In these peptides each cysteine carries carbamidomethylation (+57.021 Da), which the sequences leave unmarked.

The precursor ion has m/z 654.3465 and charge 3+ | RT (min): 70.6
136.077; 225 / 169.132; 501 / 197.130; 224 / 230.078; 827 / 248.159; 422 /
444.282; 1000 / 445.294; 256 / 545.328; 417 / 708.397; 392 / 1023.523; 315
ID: DNAPVGTLAVDSIYTPVTK
Match confidence: 90%
Molecular formula: C87H141N21O30
Theoretical neutral mass: 1960.0153 Da
Explained intensity: 94%
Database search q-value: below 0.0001
Protein match: DNA-directed RNA polymerase subunit alpha (rpoA, Q04ML1)
Taxon: Streptococcus pneumoniae
Neutral mass: 1960.018 Da
Assignments: 248.159 = y2+, 444.282 = y4+, 545.328 = y5+, 708.397 = y6+, 1023.523 = y9+, 230.078 = b2+, 169.132 = internal PV-CO, 197.130 = internal PV, 136.077 = immonium Y

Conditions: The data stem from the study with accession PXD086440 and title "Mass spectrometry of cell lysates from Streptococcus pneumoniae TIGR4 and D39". The study's record names Streptococcus pneumoniae TIGR4 and Streptococcus pneumoniae D39. Sample details: strain: D39; genotype: wild type; material: cell lysate; extract: size-exclusion fractions 4-5, >10 kDa, SDS-PAGE band. Protein digestion was performed with trypsin. Instrument: Q Exactive HF.